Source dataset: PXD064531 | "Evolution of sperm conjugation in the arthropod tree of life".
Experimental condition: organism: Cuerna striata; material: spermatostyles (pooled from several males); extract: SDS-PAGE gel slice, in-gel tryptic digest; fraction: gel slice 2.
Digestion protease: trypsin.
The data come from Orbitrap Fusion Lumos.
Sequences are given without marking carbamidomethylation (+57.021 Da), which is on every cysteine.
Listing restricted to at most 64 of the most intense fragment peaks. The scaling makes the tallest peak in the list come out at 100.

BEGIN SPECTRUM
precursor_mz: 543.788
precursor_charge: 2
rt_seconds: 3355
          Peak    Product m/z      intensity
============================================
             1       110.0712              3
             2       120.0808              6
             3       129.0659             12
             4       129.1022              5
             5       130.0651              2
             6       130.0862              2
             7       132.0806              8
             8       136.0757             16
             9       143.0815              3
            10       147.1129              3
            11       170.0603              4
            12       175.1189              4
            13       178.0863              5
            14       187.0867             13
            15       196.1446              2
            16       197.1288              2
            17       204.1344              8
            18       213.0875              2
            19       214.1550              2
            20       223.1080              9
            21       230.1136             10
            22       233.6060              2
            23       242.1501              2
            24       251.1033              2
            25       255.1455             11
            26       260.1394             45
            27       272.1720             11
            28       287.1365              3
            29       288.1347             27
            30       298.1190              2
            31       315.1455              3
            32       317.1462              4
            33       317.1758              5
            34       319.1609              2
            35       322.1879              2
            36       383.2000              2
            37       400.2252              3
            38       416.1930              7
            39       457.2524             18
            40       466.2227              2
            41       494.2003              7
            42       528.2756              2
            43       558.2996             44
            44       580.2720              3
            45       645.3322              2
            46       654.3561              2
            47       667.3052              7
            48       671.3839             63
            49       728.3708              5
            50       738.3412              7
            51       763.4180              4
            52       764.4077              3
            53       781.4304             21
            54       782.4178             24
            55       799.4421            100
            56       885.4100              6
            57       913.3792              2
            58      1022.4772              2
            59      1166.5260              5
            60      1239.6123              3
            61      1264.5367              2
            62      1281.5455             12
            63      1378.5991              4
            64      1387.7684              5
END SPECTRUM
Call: TWQLTGQPR (firm, 99%)
Modifications: none | Formula: C48H75N15O14 | Theoretical neutral mass: 1085.5618 Da | Cleavages seen: 6 of 8 | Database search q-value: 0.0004 | Protein: Centriolar and ciliogenesis-associated protein HYLS1 C-terminal domain-containing protein (g.37069, A0A1B6FYD5) | Residues: 205-213 | Order not shown by the fragments: T1-W2, G6-Q7
Peak labels: 175.1189 y1, 214.1550 internal QL-28, 242.1501 internal QL, 255.1455 y2-17, 260.1394 a2, 272.1720 y2, 287.1365 internal TGQ, 288.1347 b2, 315.1455 internal WQ, 383.2000 y3-17, 416.1930 b3, 457.2524 y4, 558.2996 y5, 654.3561 y6-17, 671.3839 y6, 781.4304 y7-18, 782.4178 y7-17, 799.4421 y7